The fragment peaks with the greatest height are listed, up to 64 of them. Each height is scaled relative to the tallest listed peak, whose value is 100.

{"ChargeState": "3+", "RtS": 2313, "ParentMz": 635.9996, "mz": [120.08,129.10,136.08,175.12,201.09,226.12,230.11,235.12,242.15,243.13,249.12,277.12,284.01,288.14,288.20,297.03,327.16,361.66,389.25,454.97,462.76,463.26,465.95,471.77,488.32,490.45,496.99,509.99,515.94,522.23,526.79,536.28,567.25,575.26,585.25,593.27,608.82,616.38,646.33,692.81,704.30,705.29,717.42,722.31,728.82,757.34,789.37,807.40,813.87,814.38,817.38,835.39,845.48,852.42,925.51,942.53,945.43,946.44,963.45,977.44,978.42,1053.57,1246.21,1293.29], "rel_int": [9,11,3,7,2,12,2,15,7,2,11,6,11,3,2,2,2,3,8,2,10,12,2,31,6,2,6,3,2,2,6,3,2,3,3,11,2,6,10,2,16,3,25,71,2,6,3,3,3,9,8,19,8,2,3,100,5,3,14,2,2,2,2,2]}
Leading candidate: HPASEAEIQPQTQVTLR picked at isotope +1
Assignment confidence: high, 90%
Formula: C81H133N25O28
Calculated monoisotopic mass: 1903.9752 Da
Share of listed intensity explained: 76%
Bond coverage: 13 of 16
Taxon: Homo sapiens
Observed mass: 1904.977 Da (M+1 peak)
Residues the ladder does not order: H1-P2, A3-E5
Identified fragments: 175.12 -> y1 | 201.09 -> int. EA | 226.12 -> int. QP | 230.11 -> int. QT | 235.12 -> b2 | 242.15 -> int. IQ | 243.13 -> int. EI | 288.14 -> b3-H2O | 288.20 -> y2 | 327.16 -> int. PQT | 361.66 -> b7++ | 389.25 -> y3 | 462.76 -> y8-H2O++ | 463.26 -> y8-NH3++ | 471.77 -> y8++ | 488.32 -> y4 | 522.23 -> b5 | 526.79 -> y9-H2O++ | 575.26 -> b6-H2O | 585.25 -> int. PASEAE | 593.27 -> b6 | 616.38 -> y5 | 704.30 -> b7-H2O | 717.42 -> y6 | 722.31 -> b7 | 807.40 -> a8 | 817.38 -> b8-H2O | 835.39 -> b8 | 845.48 -> y7 | 925.51 -> y8-NH3 | 942.53 -> y8 | 963.45 -> b9 | 1053.57 -> y9-NH3

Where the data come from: The sample originates from Homo sapiens. Proteolytic enzyme: trypsin. Method used for fragmentation: HCD.